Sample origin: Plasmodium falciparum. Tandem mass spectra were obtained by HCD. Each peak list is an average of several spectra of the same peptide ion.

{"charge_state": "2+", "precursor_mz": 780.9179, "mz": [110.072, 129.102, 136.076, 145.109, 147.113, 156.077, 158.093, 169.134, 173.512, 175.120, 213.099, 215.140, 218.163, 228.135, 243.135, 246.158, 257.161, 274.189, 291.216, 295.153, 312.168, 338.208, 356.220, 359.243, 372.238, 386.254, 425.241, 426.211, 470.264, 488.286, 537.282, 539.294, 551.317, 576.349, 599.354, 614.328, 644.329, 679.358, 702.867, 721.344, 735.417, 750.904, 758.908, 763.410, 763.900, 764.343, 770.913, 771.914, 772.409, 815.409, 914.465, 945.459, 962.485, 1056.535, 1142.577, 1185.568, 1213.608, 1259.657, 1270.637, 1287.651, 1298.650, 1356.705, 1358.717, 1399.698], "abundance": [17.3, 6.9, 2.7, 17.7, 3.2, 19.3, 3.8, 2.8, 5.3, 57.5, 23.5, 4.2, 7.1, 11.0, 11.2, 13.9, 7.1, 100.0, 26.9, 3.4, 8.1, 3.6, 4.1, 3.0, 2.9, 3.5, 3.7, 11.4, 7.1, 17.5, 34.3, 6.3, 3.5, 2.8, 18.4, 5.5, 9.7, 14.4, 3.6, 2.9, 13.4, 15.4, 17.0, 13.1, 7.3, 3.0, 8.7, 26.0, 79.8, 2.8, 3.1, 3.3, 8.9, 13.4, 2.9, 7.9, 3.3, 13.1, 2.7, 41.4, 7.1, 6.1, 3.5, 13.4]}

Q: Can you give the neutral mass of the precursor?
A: The value is 1559.821 Da, the product of (m/z − 1.00728) and 2.

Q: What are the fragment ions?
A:
- 175.120: y1+
- 274.189: y2+
- 599.354: y5+
- 537.282: y9++
- 246.158: b1+
- 359.243: b2+
- 488.286: b3+
- 962.485: b7+
- 1287.651: b10+
- 644.329: b10++
- 158.093: y1-NH3+
- 257.161: y2-NH3+
- 1056.535: y9-NH3+
- 1185.568: y10-NH3+
- 1298.650: y11-NH3+
- 945.459: b7-NH3+
- 1270.637: b10-NH3+
- 218.163: a1+
- 1259.657: a10+
- 771.914: prec-H2O++
- 772.409: prec-NH3++
- 215.140: internal-LE-CO
- 243.135: internal-LE
- 425.241: internal-PVEV
- 145.109: tag ion

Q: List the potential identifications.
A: [iTRAQ4plex]-TLEGC[Carbamidomethyl]TRPVEVR
Posterior probability: 99%

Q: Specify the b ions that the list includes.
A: b1, b2, b3, b7 and b10.

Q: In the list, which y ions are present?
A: y1, y2, y5 and y9.

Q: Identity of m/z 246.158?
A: What appears at m/z 246.158 is b1+, namely the first residue (T), charge 1+.